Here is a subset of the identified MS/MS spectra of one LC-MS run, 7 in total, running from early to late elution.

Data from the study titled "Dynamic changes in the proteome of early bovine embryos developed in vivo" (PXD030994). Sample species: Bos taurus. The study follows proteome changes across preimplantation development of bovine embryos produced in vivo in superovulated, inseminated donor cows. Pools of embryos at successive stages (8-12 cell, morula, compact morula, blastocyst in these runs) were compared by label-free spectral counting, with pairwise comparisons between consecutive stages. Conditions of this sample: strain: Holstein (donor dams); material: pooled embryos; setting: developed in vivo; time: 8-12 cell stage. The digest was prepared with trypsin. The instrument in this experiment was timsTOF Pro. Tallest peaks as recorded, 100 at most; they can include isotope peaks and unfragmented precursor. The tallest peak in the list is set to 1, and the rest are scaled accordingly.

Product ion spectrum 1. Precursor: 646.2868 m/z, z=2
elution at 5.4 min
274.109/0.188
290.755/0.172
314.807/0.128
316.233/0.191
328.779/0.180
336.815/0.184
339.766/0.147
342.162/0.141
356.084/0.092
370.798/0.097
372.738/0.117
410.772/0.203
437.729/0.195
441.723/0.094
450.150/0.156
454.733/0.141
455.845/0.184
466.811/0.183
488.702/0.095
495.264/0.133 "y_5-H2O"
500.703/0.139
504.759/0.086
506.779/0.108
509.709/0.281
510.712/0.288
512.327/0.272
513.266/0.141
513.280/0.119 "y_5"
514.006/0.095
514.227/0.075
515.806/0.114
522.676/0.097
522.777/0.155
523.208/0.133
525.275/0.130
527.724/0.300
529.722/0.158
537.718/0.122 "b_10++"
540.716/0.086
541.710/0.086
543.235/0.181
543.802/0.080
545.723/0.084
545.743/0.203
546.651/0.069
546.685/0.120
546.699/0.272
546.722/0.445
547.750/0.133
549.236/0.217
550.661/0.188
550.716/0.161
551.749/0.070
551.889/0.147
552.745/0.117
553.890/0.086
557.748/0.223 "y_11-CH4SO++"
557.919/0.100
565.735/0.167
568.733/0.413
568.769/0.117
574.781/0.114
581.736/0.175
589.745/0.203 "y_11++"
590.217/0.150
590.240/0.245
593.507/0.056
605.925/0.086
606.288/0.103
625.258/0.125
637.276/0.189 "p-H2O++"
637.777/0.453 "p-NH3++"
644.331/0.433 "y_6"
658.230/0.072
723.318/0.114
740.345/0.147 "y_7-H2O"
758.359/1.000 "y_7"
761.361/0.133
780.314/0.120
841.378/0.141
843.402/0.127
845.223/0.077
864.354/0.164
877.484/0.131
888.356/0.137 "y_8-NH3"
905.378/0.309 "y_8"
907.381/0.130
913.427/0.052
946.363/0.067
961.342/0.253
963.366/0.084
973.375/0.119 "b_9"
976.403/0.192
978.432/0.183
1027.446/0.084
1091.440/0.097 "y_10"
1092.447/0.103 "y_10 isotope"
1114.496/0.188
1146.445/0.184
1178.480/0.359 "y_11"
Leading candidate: ISDAM[Oxidation]NMGHTAK
ID confidence: 98%
Chemical formula: C51H86N16O19S2
Measured neutral mass: 1290.559 Da

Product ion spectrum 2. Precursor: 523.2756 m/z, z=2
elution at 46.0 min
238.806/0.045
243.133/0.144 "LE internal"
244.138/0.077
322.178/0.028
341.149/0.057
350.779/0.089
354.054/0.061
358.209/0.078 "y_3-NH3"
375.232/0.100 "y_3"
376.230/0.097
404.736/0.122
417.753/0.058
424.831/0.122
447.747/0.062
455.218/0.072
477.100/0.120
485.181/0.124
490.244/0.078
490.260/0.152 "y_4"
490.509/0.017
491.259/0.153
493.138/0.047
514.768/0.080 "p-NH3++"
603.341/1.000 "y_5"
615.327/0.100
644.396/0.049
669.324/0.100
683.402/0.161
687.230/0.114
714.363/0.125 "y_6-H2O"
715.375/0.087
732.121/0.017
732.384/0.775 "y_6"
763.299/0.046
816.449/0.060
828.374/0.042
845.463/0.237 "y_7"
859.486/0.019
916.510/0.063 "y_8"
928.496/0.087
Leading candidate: EALELDSIR
ID confidence: 99%
Chemical formula: C44H76N12O17
Measured neutral mass: 1044.537 Da

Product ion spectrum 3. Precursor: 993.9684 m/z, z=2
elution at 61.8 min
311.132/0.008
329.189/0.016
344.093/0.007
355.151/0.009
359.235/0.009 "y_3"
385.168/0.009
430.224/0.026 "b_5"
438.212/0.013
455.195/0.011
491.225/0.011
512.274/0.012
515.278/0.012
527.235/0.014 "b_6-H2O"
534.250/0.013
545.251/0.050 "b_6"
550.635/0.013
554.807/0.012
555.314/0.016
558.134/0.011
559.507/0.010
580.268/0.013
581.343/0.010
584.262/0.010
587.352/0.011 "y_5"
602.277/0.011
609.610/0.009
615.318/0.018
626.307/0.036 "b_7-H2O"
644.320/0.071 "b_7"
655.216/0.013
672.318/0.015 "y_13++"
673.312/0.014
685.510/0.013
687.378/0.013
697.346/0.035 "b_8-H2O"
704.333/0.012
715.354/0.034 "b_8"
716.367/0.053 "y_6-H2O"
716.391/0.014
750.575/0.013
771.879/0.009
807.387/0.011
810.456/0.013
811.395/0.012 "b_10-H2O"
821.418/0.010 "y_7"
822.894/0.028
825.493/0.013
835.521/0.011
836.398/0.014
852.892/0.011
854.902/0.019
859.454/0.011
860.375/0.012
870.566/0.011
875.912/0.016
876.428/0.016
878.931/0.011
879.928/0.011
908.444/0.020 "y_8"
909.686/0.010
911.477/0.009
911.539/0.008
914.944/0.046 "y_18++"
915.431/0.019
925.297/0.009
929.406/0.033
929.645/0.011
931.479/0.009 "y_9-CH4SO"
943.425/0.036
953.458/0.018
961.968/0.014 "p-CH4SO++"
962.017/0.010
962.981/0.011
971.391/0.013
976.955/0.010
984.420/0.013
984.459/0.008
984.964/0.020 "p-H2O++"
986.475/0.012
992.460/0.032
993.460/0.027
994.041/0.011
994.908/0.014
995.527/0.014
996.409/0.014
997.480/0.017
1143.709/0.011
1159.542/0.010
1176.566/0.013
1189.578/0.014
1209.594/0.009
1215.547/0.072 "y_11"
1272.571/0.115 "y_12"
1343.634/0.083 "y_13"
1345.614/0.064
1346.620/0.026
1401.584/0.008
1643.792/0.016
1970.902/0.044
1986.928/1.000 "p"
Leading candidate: TGLGTDVAGGYSSSM[Oxidation]LDAIR
ID confidence: 90%
Chemical formula: C82H135N23O32S
Measured neutral mass: 1985.922 Da

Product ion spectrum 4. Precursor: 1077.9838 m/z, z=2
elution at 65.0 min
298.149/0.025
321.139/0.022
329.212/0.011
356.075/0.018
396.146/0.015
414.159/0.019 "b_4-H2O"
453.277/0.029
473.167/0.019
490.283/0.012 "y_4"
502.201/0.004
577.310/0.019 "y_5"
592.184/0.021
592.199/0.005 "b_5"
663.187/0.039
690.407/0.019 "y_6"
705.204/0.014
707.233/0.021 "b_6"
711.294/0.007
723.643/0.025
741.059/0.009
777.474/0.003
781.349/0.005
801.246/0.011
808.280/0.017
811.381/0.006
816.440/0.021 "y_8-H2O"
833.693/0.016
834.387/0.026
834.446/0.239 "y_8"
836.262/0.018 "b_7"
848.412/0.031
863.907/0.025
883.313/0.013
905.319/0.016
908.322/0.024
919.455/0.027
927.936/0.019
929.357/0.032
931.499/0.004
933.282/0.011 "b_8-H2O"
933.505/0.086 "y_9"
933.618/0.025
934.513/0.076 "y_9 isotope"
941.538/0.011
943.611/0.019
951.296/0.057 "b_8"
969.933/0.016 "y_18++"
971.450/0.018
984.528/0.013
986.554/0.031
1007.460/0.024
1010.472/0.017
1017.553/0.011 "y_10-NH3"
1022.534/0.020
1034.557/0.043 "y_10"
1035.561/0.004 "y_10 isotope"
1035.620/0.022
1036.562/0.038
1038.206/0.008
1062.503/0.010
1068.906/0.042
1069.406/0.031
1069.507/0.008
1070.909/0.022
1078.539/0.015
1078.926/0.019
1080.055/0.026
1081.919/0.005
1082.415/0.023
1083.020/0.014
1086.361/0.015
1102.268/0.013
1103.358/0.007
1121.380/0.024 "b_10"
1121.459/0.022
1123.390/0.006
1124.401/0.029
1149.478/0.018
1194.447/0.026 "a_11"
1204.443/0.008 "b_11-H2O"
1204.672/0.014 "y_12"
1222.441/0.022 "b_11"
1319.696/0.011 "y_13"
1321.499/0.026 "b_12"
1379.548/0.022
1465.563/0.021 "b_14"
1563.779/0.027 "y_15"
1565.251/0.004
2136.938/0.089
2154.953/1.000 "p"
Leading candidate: SESQC[Carbamidomethyl]DEDGLTVGSLSETLK
ID confidence: 99%
Chemical formula: C86H143N23O39S
Measured neutral mass: 2153.953 Da

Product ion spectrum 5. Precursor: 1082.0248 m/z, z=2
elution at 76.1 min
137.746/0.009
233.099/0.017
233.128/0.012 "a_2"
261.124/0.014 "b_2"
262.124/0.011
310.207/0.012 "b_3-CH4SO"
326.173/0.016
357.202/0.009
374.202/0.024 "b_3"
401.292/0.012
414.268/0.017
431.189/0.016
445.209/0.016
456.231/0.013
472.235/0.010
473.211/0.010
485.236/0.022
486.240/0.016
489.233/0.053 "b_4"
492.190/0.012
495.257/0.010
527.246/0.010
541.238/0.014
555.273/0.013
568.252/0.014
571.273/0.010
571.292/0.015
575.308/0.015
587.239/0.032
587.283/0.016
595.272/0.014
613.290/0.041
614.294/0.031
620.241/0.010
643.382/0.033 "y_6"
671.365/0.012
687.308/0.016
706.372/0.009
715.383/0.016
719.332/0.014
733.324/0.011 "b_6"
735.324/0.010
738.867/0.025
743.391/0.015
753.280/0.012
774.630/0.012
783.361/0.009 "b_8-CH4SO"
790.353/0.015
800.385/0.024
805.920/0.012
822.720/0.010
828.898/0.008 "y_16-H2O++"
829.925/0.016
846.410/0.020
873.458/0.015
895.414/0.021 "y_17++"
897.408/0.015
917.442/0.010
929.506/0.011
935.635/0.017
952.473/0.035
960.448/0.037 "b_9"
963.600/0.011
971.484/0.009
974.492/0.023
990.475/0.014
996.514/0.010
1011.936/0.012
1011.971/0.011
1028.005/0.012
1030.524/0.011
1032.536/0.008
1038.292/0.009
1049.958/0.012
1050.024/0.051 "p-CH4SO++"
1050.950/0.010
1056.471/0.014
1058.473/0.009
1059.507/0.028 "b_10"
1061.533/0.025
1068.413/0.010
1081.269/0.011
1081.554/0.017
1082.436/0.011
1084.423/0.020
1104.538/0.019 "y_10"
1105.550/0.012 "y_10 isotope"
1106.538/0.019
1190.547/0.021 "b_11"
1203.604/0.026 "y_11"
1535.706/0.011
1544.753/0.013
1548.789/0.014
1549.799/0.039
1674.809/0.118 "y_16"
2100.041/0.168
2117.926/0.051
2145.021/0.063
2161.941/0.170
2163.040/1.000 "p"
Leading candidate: M[Oxidation]LLDPM[Oxidation]GGIVMTNDGNAILR
ID confidence: 90%
Chemical formula: C90H155N25O30S3
Measured neutral mass: 2162.035 Da

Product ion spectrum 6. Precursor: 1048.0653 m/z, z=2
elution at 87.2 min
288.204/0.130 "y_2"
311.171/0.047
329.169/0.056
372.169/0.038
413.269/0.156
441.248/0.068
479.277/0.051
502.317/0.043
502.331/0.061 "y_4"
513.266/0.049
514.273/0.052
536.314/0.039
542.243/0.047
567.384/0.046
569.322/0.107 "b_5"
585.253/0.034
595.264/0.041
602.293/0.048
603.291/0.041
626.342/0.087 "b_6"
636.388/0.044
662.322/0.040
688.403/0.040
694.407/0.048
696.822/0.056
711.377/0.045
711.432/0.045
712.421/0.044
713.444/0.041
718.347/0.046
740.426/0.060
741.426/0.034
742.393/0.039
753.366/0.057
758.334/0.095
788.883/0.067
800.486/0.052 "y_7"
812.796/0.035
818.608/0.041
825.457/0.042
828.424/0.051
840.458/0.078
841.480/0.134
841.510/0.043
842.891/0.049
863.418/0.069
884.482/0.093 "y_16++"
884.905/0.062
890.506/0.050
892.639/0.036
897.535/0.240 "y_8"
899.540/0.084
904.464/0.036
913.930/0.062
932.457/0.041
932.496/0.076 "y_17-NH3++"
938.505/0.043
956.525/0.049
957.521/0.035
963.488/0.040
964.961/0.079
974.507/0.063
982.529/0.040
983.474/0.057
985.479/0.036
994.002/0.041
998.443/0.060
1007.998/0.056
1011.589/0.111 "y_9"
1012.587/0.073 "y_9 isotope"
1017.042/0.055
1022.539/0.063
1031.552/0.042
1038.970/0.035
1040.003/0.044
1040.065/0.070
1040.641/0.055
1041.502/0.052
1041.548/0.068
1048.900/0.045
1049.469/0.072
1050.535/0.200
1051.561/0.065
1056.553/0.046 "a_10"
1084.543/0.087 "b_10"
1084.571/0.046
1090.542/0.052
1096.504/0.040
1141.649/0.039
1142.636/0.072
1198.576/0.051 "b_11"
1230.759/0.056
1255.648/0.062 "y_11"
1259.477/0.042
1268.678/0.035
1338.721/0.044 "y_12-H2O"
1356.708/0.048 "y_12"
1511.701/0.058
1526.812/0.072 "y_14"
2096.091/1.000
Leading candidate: DVLIQGLTDENPGLQLTIR
ID confidence: 99%
Chemical formula: C91H155N25O31
Measured neutral mass: 2094.116 Da

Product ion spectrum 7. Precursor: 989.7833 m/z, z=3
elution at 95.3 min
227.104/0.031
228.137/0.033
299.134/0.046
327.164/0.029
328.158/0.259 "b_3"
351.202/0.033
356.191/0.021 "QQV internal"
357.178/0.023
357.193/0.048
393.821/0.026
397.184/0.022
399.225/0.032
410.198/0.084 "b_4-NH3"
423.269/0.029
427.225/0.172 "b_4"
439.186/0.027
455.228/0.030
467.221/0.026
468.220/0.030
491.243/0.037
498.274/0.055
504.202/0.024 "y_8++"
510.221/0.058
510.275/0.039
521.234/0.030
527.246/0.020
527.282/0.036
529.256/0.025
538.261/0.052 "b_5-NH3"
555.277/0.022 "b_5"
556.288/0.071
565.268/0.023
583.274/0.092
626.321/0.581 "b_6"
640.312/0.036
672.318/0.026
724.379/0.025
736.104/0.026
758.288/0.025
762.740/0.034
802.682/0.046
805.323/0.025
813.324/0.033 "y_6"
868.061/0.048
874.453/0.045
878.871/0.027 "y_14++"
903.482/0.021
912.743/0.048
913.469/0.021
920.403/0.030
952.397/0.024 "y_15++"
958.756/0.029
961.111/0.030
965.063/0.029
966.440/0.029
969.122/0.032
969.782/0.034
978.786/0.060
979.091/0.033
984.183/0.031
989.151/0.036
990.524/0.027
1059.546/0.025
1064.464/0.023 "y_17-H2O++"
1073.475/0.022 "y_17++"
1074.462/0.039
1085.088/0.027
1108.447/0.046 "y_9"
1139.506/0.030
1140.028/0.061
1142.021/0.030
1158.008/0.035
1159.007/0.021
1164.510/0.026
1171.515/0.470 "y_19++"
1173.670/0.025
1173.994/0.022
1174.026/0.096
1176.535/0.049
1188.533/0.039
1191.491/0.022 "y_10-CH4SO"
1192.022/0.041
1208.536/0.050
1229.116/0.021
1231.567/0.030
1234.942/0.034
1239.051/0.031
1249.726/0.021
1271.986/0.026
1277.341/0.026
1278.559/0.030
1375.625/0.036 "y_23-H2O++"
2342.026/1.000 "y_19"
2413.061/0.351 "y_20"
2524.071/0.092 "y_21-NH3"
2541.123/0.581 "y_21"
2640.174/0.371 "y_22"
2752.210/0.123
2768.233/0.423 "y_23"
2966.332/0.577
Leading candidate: AQQVQAPVELFSDWLM[Oxidation]TGHAC[Carbamidomethyl]EFMR
ID confidence: 90%
Chemical formula: C130H195N35O39S3
Measured neutral mass: 2966.328 Da